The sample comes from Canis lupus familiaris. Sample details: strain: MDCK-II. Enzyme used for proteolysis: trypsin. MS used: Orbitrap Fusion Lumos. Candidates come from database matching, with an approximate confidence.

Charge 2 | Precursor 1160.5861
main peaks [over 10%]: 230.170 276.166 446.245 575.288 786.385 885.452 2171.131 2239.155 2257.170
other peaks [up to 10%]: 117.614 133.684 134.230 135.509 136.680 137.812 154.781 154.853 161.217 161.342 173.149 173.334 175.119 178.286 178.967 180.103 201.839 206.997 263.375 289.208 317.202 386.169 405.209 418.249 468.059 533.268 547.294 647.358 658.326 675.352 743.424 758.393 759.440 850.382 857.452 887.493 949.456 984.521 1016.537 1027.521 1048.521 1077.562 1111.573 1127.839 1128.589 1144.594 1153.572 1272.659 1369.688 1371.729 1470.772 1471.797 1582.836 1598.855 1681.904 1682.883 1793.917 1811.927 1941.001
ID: [TMT6plex]-SEEM[Oxidation]QVVQQEQLLQETR (confident, 99%)
Modified residues: a TMT 6/10/11-plex tag on the N-terminus and oxidation on M4 | Calculated mass: 2319.1579 Da | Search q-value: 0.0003 | Protein: Plectin (PLEC, A0A8I3N0L9) | Location: 2552-2568 | Measured neutral mass: 2319.158 Da | Order not shown by the fragments: none
Assignments: {"175.119": "y1", "230.170": "cleaved tag", "276.166": "y2", "289.208": "a1", "317.202": "b1", "386.169": "internal QQE", "405.209": "y3", "418.249": "a2", "446.245": "b2", "533.268": "y4", "547.294": "a3", "575.288": "b3", "658.326": "b4-CH4SO", "759.440": "y6", "786.385": "b5-CH4SO", "850.382": "b5", "885.452": "b6-CH4SO", "887.493": "y7", "949.456": "b6", "984.521": "b7-CH4SO", "1016.537": "y8", "1048.521": "b7", "1128.589": "p-CH4SO 2+", "1144.594": "y9", "1272.659": "y10", "1369.688": "b10-CH4SO", "1371.729": "y11", "1470.772": "y12", "1598.855": "y13"}